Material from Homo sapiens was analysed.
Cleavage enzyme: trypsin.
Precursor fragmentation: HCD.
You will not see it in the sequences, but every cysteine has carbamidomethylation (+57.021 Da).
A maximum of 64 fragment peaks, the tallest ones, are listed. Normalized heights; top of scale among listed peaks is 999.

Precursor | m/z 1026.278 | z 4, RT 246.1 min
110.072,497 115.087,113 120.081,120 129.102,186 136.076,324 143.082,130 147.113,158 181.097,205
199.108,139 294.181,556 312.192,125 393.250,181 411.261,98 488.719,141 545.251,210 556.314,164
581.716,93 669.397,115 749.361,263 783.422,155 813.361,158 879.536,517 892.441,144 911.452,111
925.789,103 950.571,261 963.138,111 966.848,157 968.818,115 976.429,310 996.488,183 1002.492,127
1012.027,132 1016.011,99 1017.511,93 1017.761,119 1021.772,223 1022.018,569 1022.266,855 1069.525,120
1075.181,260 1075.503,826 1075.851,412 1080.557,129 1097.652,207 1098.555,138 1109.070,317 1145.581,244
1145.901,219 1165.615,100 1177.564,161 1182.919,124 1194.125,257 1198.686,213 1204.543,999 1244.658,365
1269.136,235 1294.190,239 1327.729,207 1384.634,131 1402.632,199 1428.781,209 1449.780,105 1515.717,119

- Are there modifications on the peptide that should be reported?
  Yes. The peptide carries the following: carbamylation on the N-terminus.

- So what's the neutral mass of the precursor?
  Evaluating 4 × (m/z − 1.00728) gives 4101.083 Da.

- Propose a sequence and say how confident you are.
  (carb)-VMDRPGNYVEPTIVTGLGHDASIAHTETFAPILYVFK
Match confidence: 99%

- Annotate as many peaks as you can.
  * 147.113 = y1
* 294.181 = y2
* 393.250 = y3
* 556.314 = y4
* 669.397 = y5
* 879.536 = y7
* 950.571 = y8
* 1097.652 = y9
* 1198.686 = y10
* 1327.729 = y11
* 1428.781 = y12
* 783.422 = y13 2+
* 1012.027 = y18 2+
* 1080.557 = y19 2+
* 1109.070 = y20 2+
* 1165.615 = y21 2+
* 1194.125 = y22 2+
* 1244.658 = y23 2+
* 1294.190 = y24 2+
* 1449.780 = y27 2+
* 966.848 = y27 3+
* 143.082 = b1
* 545.251 = b4
* 813.361 = b7
* 976.429 = b8
* 488.719 = b8 2+
* 1075.503 = b9
* 1204.543 = b10
* 1402.632 = b12
* 1515.717 = b13
* 1269.136 = b24 2+
* 925.789 = b26 3+
* 1002.492 = b28 3+
* 1075.181 = b30 3+
* 1182.919 = b33 3+
* 129.102 = y1-H2O
* 1384.634 = b12-H2O
* 749.361 = b13-H2O 2+
* 115.087 = a1
* 1021.772 = prec-H2O 4+
* 1022.018 = prec-NH3 4+
* 181.097 = int PT-H2O
* 199.108 = int PT
* 312.192 = int PTI
* 411.261 = int PTIV
* 110.072 = imm H
* 120.081 = imm F
* 136.076 = imm Y
* 1022.266 = prec-NH3 4+ M+1

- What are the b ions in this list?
  b1, b4, b7, b8, b9, b10, b12, b13, b24, b26, b28, b30 and b33.

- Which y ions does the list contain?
  y1, y2, y3, y4, y5, y7, y8, y9, y10, y11, y12, y13, y18, y19, y20, y21, y22, y23, y24 and y27.

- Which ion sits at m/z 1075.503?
  At m/z 1075.503 the ion is b9, which denotes the first 9 residues (VMDRPGNYV), charge 1+.

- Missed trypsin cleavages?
  No.